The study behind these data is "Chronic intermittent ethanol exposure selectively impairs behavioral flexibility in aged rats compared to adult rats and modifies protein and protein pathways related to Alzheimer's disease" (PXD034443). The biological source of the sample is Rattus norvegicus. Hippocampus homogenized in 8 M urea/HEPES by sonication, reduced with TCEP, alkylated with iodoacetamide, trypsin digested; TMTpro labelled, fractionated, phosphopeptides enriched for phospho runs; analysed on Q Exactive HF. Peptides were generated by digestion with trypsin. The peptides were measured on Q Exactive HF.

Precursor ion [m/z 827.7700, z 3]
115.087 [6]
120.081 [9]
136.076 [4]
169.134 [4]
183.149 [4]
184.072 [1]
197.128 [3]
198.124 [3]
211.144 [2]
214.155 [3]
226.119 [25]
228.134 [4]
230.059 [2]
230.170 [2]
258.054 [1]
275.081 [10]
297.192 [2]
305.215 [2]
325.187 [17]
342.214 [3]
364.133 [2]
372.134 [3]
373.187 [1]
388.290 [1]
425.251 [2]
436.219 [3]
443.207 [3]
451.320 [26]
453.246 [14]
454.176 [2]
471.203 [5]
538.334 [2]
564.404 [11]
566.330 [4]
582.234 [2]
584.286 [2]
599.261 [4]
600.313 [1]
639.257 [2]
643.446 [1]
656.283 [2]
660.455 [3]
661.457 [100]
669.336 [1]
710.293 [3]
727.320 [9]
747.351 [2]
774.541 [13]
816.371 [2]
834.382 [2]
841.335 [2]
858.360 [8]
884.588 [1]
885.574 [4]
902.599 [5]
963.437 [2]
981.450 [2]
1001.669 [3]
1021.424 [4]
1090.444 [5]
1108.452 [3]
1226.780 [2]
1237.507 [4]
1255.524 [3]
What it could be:
* C[Carbamidomethyl]NPVQGAMYSFPQVQLPLK[TMTpro] (very strong, 99%)
Chemical formula: C106[13C]7H178N26[15N]2O30S2
Calculated monoisotopic mass: 2480.2881 Da
Precursor error: +0.0 ppm
Bonds covered: 16 of 18
Neutral mass: 2480.288 Da
Fragment assignments: y1 451.320 | y2 564.404 | y3 661.457 | y4 774.541 | y5 902.599 | y6 1001.669 | y8 1226.780 | b2 275.081 | b3 372.134 | b4 471.203 | b5 599.261 | b6 656.283 | b7 727.320 | b8 858.360 | b9 1021.424 | b10 1108.452 | b11 1255.524 | y3-H2O 643.446 | y5-NH3 885.574 | b2-NH3 258.054 | b4-NH3 454.176 | b5-NH3 582.234 | b6-NH3 639.257 | b7-NH3 710.293 | b8-NH3 841.335 | b10-H2O 1090.444 | b11-H2O 1237.507 | a4 443.207 | internal PV-CO 169.134 | internal LP-CO 183.149 | internal PV 197.128 | internal PQ-CO 198.124 | internal LP 211.144 | internal PQ 226.119 | internal VQ 228.134 | internal PVQ 325.187 | internal FPQ 373.187 | internal PQVQ 453.246 | internal PQVQL 566.330 | internal PVQGAM 584.286 | immonium F 120.081 | immonium Y 136.076 | tag ion 305.215